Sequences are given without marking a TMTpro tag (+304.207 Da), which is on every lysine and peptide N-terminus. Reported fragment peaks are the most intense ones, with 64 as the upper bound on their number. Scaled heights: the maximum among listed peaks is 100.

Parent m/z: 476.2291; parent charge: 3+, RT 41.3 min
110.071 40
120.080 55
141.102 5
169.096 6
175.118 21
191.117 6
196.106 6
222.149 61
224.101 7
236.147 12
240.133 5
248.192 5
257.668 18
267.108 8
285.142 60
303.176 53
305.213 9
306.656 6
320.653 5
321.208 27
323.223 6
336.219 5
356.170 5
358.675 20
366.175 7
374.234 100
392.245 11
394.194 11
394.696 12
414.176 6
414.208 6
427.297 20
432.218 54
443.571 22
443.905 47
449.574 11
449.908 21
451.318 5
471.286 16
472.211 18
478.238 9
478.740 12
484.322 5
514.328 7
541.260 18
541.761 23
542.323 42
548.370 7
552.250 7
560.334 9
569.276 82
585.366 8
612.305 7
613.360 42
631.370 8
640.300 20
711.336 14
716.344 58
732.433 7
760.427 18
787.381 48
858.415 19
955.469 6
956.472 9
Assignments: y(1) +R 175.118, y(2) +Q 303.176, y(3) +E 432.218, y(4)++ +H 285.142, y(5) +F 716.344, y(5)++ 358.675, y(6) +A 787.381, y(6)++ 394.194, y(8) +PA 955.469, y(8)++ 478.238, b(1) +S(+79.97) 472.211, b(3) +PA 640.300, b(4) +A 711.336, y(3)-H2O 414.208, y(4)-NH3 552.250, b(2)-H3PO4 471.286, b(3)-H3PO4 542.323, b(4)-H3PO4 613.360, b(5)-H3PO4 760.427, a(3) 612.305, parent-H3PO4+++ 443.571, internal PA-CO 141.102, internal PA 169.096, internal PAA 240.133, internal HE 267.108, internal AFH 356.170, internal FHE 414.176, immonium H 110.071, immonium F 120.080, tag ion 305.213
Call: S(+79.97)PAAFHEQR - 99%
Measured neutral mass: 1425.665 Da; Order not fixed by the main ion series: P2-A3

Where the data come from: Sample conditions: fraction: 5. The digestion used trypsin. Precursor fragmentation: HCD.